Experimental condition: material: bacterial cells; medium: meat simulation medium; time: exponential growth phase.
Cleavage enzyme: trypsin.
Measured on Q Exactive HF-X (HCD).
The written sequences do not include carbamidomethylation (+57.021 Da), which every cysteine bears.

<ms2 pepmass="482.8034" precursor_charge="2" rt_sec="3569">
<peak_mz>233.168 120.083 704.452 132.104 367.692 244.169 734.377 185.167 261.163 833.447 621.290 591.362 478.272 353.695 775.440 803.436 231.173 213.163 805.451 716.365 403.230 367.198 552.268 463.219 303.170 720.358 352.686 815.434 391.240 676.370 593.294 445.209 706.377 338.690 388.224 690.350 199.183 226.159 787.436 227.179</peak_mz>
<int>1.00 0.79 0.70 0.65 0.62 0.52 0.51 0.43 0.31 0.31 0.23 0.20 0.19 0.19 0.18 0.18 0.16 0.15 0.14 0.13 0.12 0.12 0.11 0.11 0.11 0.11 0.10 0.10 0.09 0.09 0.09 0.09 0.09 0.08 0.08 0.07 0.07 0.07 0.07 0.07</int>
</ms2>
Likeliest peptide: FILLSFPK
Est. probability: 99%
Alternative assignments: nothing close
Mods: none | Formula: C50H77N9O10 | Calculated monoisotopic mass: 963.5793 Da | Order not shown by the fragments: F1-I2, P7-K8
Matched peaks:
immonium F: 120.083
y2-H2O: 226.159
a2: 233.168
y2: 244.169
b2: 261.163
y3: 391.240
y4: 478.272
y5: 591.362